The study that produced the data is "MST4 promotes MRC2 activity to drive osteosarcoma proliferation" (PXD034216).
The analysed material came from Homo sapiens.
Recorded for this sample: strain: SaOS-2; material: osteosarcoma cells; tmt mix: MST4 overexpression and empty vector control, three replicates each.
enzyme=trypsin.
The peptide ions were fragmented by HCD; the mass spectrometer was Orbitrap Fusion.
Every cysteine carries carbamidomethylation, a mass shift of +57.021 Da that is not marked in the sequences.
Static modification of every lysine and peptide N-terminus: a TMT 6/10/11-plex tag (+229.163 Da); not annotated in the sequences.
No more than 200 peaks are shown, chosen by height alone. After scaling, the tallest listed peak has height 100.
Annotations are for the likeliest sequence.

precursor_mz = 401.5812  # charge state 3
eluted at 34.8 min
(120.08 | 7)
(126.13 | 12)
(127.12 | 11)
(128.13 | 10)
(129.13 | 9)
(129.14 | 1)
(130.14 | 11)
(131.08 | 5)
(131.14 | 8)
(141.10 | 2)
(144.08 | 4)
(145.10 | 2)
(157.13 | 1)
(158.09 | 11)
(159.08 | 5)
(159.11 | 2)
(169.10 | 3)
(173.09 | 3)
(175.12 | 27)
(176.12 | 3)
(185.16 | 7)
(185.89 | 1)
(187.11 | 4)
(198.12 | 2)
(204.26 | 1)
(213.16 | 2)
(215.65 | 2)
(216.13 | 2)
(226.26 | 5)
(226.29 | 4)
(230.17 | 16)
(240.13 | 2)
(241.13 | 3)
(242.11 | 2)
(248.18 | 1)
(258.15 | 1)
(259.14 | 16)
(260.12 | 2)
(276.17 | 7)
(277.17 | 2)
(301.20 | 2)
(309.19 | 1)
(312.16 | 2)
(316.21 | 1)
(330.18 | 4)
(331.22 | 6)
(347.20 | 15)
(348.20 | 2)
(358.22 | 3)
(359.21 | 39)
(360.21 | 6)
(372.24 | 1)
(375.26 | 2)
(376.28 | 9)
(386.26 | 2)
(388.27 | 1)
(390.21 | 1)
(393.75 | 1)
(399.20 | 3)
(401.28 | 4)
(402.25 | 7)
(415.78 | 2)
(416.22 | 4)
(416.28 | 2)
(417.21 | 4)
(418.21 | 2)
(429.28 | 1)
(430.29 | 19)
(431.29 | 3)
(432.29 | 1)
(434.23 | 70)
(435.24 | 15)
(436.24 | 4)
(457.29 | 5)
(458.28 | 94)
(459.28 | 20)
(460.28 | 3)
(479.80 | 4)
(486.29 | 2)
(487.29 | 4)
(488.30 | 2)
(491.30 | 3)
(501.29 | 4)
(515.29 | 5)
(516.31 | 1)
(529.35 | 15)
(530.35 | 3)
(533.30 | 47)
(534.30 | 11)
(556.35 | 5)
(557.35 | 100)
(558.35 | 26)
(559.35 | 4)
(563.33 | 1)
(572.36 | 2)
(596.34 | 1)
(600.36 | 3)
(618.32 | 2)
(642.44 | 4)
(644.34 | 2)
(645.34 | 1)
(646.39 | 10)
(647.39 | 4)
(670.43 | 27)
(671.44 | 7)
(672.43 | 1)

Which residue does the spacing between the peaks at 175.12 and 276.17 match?
The distance between the peaks is 101.05, which fits the residue mass of threonine (T), 101.05.

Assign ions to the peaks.
557.35 [b3], 458.28 [b2], 434.23 [y4], 533.30 [y5], 359.21 [b1], 670.43 [b4], 175.12 [y1], 558.35 [b3 isotope], 459.28 [b2 isotope], 430.29 [a2], 230.17 [tag ion], 259.14 [y2-NH3], 347.20 [y3], 435.24 [y4 isotope], 529.35 [a3], 126.13 [tag reporter], 534.30 [y5 isotope], 158.09 [y1-NH3], 130.14 [tag reporter], 127.12 [tag reporter], 646.39 [y6], 128.13 [tag reporter], 129.13 [tag reporter], 131.14 [tag reporter], 185.16 [internal-VI-CO], 276.17 [y2], 671.44 [b4 isotope], 331.22 [a1], 360.21 [b1 isotope], 515.29 [y5-H2O], 159.08 [internal-SA], 131.08 [internal-SA-CO], 417.21 [y4-NH3], 330.18 [y3-NH3], 647.39 [y6 isotope], 187.11 [internal-VS], 436.24 [y4 2nd isotope], 642.44 [a4], 416.22 [y4-H2O], 431.29 [a2 isotope], 173.09 [internal-AT], 460.28 [b2 2nd isotope], 530.35 [a3 isotope], 169.10 [internal-VS-H2O], 176.12 [y1 isotope], 159.11 [internal-VS-CO], 348.20 [y3 isotope], 145.10 [internal-AT-CO], 213.16 [internal-VI], 260.12 [internal-SAT], 240.13 [internal-VSA-H2O], 277.17 [y2 isotope], 216.13 [y6^3], 242.11 [internal-SAT-H2O], 432.29 [a2 2nd isotope], 258.15 [internal-VSA], 129.14 [tag reporter]

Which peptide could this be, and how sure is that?
EVVIVSATR (0.99)